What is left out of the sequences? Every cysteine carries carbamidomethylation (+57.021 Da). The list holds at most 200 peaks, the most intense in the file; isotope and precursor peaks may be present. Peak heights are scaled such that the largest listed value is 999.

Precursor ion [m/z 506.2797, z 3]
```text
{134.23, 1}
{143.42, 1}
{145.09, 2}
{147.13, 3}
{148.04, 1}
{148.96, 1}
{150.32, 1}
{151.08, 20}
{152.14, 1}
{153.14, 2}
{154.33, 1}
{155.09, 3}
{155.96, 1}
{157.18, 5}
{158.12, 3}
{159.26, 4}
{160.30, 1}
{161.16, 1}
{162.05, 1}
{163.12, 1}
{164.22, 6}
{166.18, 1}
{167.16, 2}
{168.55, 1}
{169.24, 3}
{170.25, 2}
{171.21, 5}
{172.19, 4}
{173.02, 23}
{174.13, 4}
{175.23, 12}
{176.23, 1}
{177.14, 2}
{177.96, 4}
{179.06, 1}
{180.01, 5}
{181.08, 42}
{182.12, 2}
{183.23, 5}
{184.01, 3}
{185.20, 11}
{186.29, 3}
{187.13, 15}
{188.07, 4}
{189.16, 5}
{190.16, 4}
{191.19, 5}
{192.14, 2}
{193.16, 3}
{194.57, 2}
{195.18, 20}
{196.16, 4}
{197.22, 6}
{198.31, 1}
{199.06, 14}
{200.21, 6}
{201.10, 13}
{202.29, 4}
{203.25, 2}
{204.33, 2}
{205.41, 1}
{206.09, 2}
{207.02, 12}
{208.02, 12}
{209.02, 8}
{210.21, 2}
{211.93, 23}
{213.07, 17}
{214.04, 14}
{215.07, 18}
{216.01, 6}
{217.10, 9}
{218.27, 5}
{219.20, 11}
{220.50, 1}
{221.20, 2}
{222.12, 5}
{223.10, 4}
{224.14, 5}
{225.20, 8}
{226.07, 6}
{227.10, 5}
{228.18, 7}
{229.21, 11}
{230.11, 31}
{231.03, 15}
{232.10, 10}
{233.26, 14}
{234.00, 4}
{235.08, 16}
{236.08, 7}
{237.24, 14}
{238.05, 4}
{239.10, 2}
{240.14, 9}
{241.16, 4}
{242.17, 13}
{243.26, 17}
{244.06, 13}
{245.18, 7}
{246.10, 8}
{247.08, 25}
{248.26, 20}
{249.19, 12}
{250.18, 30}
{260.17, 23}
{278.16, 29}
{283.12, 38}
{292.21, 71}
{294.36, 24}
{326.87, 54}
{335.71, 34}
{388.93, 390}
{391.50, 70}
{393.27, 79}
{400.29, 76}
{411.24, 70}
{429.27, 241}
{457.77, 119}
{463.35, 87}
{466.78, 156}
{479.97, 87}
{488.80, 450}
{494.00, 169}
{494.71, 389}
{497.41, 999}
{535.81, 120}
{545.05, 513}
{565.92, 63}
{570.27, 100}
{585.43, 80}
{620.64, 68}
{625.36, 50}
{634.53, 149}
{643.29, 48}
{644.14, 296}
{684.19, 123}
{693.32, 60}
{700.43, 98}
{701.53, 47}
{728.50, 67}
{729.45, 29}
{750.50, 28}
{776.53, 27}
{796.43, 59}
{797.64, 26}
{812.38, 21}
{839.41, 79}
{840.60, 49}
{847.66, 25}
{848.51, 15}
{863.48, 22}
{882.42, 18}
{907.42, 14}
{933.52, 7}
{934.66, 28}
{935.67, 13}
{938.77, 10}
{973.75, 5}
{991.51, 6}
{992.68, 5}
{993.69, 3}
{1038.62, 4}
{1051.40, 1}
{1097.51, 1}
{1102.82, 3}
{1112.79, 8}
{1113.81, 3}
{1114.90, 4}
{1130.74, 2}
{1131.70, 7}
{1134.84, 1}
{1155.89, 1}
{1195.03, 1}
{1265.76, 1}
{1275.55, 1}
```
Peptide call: ER(+6)HPGSFDVVHVK(+4)
Match confidence: very strong, 99%
Calculated mass: 1515.8191 Da
Share of listed intensity explained: 31%
Bond coverage: 10 of 12
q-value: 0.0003
Measured neutral mass: 1515.817 Da
Stretches of unproven order: P4-G5
Peak labels:
* 545.05 = y10++
* 429.27 = b3+
* 466.78 = b8++
* 634.53 = b11++
* 684.19 = b12++
* 535.81 = y10-H2O++
* 700.43 = y6+
* 463.35 = y12+++
* 585.43 = y5+
* 400.29 = b7-H2O++
* 292.21 = b2+
* 411.24 = b3-H2O+
* 565.92 = b10++
* 326.87 = b6-H2O++
* 625.36 = b11-H2O++
* 701.53 = y6+ M+1
* 335.71 = b6++
* 250.18 = y2+
* 934.66 = y8+
* 847.66 = y7+
* 848.51 = y7+ M+1
* 935.67 = y8+ M+1

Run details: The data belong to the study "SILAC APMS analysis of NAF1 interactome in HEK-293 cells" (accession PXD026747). Origin (species): Homo sapiens. Experimental condition: strain: Flp-In T-REx 293; material: cells; time: 3 h induction. Proteins were cut into peptides with trypsin. Acquisition was done on LTQ Orbitrap Elite. Expect fragment mass errors of up to 0.5 m/z.